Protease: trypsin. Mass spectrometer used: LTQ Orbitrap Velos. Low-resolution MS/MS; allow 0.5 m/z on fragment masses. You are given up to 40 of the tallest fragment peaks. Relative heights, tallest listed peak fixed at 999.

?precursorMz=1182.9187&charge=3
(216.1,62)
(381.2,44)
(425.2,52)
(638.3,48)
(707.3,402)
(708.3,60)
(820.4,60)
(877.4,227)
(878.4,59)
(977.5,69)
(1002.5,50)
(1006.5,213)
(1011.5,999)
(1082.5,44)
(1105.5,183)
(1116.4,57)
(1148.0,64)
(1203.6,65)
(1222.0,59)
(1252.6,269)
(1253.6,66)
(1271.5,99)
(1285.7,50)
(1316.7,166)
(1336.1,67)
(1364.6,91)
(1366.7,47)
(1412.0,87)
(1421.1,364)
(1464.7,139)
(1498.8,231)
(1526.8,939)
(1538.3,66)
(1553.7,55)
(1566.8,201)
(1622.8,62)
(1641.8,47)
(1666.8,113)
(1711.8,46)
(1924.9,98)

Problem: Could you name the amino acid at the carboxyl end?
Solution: Arginine [R].

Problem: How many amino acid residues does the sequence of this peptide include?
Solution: It has 34 residues.

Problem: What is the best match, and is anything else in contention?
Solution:
- SQSLGFSGGRPELPLPPDASSTLFVEGLPANC(mmts)TR 99%

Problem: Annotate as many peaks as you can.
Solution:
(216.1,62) b2
(381.2,44) n/a
(425.2,52) y3
(638.3,48) n/a
(707.3,402) y6 or b7
(708.3,60) n/a
(820.4,60) y7
(877.4,227) y8
(878.4,59) y8 iso1
(977.5,69) b10
(1002.5,50) n/a
(1006.5,213) y9
(1011.5,999) y19(2+)
(1082.5,44) n/a
(1105.5,183) y10
(1116.4,57) y21(2+)
(1148.0,64) n/a
(1203.6,65) b12
(1222.0,59) n/a
(1252.6,269) y11
(1253.6,66) y11 iso1
(1271.5,99) b25(2+)
(1285.7,50) y24(2+)
(1316.7,166) b13
(1336.1,67) n/a
(1364.6,91) b27(2+)
(1366.7,47) n/a
(1412.0,87) n/a
(1421.1,364) y27(2+) or b28(2+)
(1464.7,139) y28(2+)
(1498.8,231) a15
(1526.8,939) b15
(1538.3,66) n/a
(1553.7,55) y14
(1566.8,201) n/a
(1622.8,62) n/a
(1641.8,47) n/a
(1666.8,113) y32(2+)
(1711.8,46) y16
(1924.9,98) n/a

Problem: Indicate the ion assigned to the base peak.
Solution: Peak m/z 1011.5 -> y19(2+): the last 19 residues (PPDASSTLFVEGLPANCTR), charge 2+.

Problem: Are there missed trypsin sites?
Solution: No site was missed.